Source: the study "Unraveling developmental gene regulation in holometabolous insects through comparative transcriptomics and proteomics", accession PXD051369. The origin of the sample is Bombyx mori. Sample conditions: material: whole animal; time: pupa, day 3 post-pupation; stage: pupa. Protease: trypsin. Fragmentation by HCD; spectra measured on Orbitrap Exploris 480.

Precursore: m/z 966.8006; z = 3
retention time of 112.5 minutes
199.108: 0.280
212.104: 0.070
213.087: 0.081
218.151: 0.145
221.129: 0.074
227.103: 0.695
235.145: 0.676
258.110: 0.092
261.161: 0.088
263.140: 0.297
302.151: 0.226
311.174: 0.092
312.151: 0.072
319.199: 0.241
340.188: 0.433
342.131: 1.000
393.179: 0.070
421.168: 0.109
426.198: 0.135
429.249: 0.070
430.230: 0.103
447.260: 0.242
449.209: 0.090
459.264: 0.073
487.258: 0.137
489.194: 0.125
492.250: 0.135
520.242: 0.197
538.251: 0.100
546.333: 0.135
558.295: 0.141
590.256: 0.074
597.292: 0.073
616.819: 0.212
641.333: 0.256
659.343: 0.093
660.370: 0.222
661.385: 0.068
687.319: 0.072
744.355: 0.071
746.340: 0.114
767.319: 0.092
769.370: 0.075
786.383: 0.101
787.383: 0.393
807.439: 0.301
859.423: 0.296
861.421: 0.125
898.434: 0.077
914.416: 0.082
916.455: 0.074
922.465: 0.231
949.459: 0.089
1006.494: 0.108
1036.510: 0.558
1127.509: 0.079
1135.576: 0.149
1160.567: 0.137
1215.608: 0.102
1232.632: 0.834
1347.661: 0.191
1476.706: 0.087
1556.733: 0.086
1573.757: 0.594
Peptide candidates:
1) YVEGAPEIFATFPEDPVNDFNVQTAK: 0.99
Mods: none; Molecular formula: C133H192N30O43; Error: +1.4 ppm; Matched intensity: 82%; Bonds covered: 19 of 25; Organism: Bombyx mori; Order not fixed by the main ion series: Y1-V2, E3-G4, P6-E7, A10-F12, A25-K26
Labelled peaks:
internal PE-CO: 199.108
internal DP: 213.087
y2: 218.151
internal PE: 227.103
a2: 235.145
internal EGA: 258.110
internal IF: 261.161
b2: 263.140
internal PVN: 311.174
y3: 319.199
internal PEI: 340.188
internal PED: 342.131
internal DPVN: 426.198
y4-H2O: 429.249
y4-NH3: 430.230
y4: 447.260
b4: 449.209
internal PEIF: 487.258
a5: 492.250
b5: 520.242
internal PEDPV: 538.251
y5: 546.333
internal PEIFA: 558.295
y11(2+): 616.819
internal PEIFAT: 659.343
y6: 660.370
b7: 746.340
y14(2+): 787.383
y7: 807.439
b8: 859.423
y8: 922.465
b9: 1006.494
y9: 1036.510
y10: 1135.576
b11-H2O: 1160.567
y11-NH3: 1215.608
y11: 1232.632
y12: 1347.661
y13: 1476.706
y14-NH3: 1556.733
y14: 1573.757